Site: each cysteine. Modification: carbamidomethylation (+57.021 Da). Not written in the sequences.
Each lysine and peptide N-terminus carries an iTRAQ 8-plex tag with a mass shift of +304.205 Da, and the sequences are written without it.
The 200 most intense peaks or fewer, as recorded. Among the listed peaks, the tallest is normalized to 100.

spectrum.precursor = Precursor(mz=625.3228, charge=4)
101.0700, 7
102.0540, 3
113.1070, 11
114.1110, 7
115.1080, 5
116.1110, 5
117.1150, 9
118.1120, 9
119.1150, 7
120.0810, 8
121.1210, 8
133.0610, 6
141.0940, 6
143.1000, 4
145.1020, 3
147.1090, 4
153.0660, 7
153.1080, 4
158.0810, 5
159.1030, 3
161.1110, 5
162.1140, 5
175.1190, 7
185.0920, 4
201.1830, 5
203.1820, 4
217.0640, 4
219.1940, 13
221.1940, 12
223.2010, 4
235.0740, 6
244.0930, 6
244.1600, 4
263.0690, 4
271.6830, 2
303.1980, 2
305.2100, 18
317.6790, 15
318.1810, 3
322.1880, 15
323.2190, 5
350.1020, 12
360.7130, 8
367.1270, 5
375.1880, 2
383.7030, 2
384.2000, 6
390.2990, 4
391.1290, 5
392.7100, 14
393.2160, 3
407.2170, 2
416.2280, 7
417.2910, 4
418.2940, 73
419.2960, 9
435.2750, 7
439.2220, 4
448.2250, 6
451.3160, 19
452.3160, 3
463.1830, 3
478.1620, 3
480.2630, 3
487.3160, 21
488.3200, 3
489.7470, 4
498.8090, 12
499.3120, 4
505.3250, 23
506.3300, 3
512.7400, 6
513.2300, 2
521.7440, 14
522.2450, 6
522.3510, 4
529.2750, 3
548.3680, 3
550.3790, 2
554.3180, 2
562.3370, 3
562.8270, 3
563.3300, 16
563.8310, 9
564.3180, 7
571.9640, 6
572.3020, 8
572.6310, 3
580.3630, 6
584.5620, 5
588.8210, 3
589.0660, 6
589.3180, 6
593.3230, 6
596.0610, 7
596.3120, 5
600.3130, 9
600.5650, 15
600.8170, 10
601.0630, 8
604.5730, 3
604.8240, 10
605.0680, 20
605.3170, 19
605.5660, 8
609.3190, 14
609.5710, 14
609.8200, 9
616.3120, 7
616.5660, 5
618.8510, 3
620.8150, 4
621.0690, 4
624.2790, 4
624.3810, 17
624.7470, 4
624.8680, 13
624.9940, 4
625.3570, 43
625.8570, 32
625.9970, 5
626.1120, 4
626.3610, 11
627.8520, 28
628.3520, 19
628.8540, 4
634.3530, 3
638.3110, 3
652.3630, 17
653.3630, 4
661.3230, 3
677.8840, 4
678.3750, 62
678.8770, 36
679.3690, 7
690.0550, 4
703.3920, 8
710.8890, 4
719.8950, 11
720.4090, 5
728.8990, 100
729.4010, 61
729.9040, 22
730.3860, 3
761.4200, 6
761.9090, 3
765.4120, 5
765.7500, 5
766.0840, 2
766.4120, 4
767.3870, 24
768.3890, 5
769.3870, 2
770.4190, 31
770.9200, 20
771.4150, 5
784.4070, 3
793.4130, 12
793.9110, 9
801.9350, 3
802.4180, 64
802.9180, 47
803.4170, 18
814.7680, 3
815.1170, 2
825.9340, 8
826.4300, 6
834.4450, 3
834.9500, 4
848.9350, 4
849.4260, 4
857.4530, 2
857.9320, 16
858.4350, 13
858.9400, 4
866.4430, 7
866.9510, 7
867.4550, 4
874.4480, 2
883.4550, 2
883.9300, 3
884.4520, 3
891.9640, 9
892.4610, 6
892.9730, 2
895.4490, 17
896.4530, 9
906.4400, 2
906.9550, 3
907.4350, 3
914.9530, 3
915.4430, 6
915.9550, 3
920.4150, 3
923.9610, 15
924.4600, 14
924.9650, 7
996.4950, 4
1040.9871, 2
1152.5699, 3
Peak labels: 728.8990 is y9^2, 418.2940 is b1, 802.4180 is y10^2, 678.3750 is y8^2, 729.4010 is y9^2+i, 802.9180 is y10^2+i, 678.8770 is y8^2+i, 770.4190 is y10-CH4SO^2, 627.8520 is y7^2, 767.3870 is b4, 505.3250 is b2, 729.9040 is y9^2+2i, 487.3160 is b2-H2O, 770.9200 is y10-CH4SO^2+i, 628.3520 is y7^2+i, 803.4170 is y10^2+2i, 305.2100 is whole tag, 895.4490 is b5, 652.3630 is b3, 563.3300 is y6^2, 857.9320 is y11-NH3^2, 923.9610 is y12^2, 322.1880 is y2, 609.3190 is p-CH4SO^4, 609.5710 is p-CH4SO^4+i, 924.4600 is y12^2+i, 858.4350 is y11-NH3^2+i, 498.8090 is y5^2, 793.4130 is y10-H2O^2, 350.1020 is internal SM(ox)D, 113.1070 is reporter ion, 719.8950 is y9-H2O^2, 118.1120 is reporter ion, 563.8310 is y6^2+i, 419.2960 is b1+i, 793.9110 is y10-H2O^2+i, 891.9640 is y12-CH4SO^2, 609.8200 is p-CH4SO^4+2i, 896.4530 is b5+i, 117.1150 is reporter ion, 703.3920 is b4-CH4SO, 121.1210 is reporter ion, 175.1190 is y1, 564.3180 is y4, 114.1110 is reporter ion, 119.1150 is reporter ion, 866.4430 is y11^2, 435.2750 is y3, 924.9650 is y12^2+2i, 866.9510 is y11^2+i, 616.3120 is y12^3, 101.0700 is Imm-Q, 892.4610 is y12-CH4SO^2+i, 244.0930 is internal DQ, 915.4430 is y12-NH3^2, 235.0740 is internal SM(ox), 768.3890 is b4+i, 771.4150 is y10-CH4SO^2+2i, 115.1080 is reporter ion, 391.1290 is internal M(ox)DQ, 116.1110 is reporter ion, 621.0690 is p-NH3^4, 867.4550 is a5, 263.0690 is internal M(ox)D, 653.3630 is b3+i, 217.0640 is internal SM(ox)-H2O, 858.9400 is y11-NH3^2+2i, 390.2990 is a1, 620.8150 is p-H2O^4, 834.9500 is y11-CH4SO^2+i, 499.3120 is y5^2+i, 628.8540 is y7^2+2i, 634.3530 is b3-H2O, 834.4450 is y11-CH4SO^2, 488.3200 is b2-H2O+i, 618.8510 is y7-H2O^2, 506.3300 is b2+i, 914.9530 is y12-H2O^2, 102.0540 is Imm-E, 478.1620 is internal SM(ox)DQ, 769.3870 is b4+2i, 554.3180 is y6-H2O^2, 1040.9871 is y14^2
Likeliest peptide: LSM(ox)DQM(ox)TTEEKEIFR 0.99
Molecular formula: C92[13C]14H176N26[15N]2O36S2
Bonds covered: 14 of 14
Source protein: Biotin carboxylase (ACC2, B7GEB5)
Protein's organism: Phaeodactylum tricornutum
Observed mass: 2497.262 Da
Order taken from the database: none

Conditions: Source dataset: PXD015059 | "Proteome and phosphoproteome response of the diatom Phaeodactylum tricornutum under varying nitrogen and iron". The sample was sourced from Phaeodactylum tricornutum. Digestion protease: trypsin. Note that the instrument was LTQ Orbitrap Velos.